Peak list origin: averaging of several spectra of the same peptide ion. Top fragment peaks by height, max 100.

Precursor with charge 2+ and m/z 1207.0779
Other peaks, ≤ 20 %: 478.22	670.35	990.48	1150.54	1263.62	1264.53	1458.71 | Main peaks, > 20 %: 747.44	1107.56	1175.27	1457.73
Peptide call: VNLPNGDM(ox)VGHTGDIEATVVAC(cam)K
Probability: 0.60
Fragment assignments:
y(14) 1457.73
y(12) 1263.62
y(14) iso1 1458.71
y(9) 990.48
y(12) iso1 1264.53
b(11) 1150.54

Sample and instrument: The material is from Zea mays. Spectra were acquired by HCD fragmentation. The fragment scans are low resolution (about ±0.5 m/z).